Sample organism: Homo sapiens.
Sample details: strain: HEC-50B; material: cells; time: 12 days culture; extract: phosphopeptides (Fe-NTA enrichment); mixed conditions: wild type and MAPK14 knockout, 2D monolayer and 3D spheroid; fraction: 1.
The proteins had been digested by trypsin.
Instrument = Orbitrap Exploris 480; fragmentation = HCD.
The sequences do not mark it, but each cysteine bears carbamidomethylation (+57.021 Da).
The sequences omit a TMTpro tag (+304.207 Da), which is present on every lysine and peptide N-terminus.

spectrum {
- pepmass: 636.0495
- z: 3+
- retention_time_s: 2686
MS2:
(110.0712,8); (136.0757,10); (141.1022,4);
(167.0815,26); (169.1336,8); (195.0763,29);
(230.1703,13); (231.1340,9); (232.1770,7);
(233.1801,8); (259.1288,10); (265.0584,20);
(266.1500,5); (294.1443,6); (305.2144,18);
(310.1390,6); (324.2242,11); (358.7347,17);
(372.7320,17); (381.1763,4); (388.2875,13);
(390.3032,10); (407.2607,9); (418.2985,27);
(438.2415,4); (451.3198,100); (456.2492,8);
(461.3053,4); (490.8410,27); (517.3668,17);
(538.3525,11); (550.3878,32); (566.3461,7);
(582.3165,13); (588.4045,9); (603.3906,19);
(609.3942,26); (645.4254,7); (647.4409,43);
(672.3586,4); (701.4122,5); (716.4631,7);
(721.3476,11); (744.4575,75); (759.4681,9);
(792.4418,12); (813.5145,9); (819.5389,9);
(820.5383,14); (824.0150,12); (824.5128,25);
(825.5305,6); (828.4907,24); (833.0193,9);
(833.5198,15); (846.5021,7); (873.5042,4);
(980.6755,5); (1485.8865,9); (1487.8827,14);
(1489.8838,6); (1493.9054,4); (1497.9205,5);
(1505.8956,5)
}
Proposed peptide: LVAGNS[+79.9663]PKK, 0.99
Precursor error: -0.2 ppm
Explained intensity: 29%
Backbone bonds with an ion: 7 of 8
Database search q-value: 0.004
Species: Homo sapiens
Termini: one end was not made by the enzyme
Interpreted peaks:
451.3198,y1
980.6755,y3
490.8410,y3(2+)
418.2985,b1
517.3668,b2
588.4045,b3
645.4254,b4
759.4681,b5
828.4907,b6-H3PO4
390.3032,a1
603.3906,prec-H3PO4(3+)
305.2144,intact tag